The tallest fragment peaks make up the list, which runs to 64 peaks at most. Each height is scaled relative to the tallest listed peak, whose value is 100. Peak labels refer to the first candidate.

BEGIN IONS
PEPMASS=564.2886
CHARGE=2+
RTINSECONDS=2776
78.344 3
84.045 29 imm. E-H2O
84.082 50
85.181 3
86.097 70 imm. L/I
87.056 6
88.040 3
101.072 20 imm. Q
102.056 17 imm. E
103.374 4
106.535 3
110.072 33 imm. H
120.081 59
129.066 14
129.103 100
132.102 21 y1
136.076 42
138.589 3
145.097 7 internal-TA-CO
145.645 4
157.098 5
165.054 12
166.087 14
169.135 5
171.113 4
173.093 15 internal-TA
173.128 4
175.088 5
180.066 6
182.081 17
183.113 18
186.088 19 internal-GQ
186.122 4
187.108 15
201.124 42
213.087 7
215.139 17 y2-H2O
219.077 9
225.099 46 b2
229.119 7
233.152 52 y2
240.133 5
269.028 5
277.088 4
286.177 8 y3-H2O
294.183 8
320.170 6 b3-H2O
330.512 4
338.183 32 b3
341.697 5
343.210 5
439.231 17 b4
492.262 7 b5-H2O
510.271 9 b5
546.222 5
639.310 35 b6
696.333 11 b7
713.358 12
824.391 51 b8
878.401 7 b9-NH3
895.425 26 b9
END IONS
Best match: SHLTAEGQATL, probability 99%
Formula: C47H78N14O18
Monoisotopic mass: 1126.5619 Da
Error: +0.7 ppm
Cleavages seen: 9 of 10
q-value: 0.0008
Protein match: Methylosome subunit pICln (CLNS1A, P54105)
Residues: 175-185
Organism: Homo sapiens
Order taken from the database: S1-H2

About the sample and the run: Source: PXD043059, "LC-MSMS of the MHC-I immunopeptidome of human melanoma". Sample species: Homo sapiens. Conditions of this sample: extract: MHC class I immunoprecipitated peptides. These are peptides measured without any protease digest. The instrument was orbitrap.